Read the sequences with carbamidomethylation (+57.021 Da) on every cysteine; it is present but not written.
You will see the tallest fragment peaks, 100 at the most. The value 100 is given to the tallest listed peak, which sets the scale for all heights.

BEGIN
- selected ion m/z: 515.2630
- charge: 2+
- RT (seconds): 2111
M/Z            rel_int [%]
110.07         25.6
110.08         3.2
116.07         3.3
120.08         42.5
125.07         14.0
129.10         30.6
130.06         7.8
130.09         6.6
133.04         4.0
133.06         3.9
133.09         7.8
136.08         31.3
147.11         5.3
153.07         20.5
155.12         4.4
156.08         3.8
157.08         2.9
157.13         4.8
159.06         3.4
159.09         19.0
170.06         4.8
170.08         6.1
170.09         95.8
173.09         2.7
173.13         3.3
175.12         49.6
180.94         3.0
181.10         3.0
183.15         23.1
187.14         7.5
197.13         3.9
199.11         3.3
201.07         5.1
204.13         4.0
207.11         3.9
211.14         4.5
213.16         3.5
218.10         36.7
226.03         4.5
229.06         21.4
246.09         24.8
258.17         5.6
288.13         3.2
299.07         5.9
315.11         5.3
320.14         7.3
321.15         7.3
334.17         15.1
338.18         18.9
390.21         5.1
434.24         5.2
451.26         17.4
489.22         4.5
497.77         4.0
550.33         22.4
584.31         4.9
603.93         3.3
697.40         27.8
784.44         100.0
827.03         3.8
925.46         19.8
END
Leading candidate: NMSFVLYR
Probability: 99%
Also possible: none
Elemental formula: C47H72N12O12S
Theoretical neutral mass: 1028.5113 Da
Share of listed intensity explained: 51%
Bonds covered: 6 of 7
Protein match: Osteoclast-associated immunoglobulin-like receptor (OSCAR, Q8IYS5)
Assigned peaks:
- imm F, 120.08
- imm Y, 136.08
- y1, 175.12
- internal-VL, 213.16
- a2, 218.10
- b2-NH3, 229.06
- b2, 246.09
- b3-H2O, 315.11
- y2-NH3, 321.15
- internal-SFV, 334.17
- y2, 338.18
- y3-NH3, 434.24
- y3, 451.26
- y4, 550.33
- y5, 697.40
- y6, 784.44

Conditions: Source species: Homo sapiens. Conditions of this sample: material: urine; clinical group: healthy; extract: protein fraction (ultrafiltration retentate, digested); fraction: fraction 6; method: LC-MS/MS, Q Exactive. Which fragmentation method? HCD.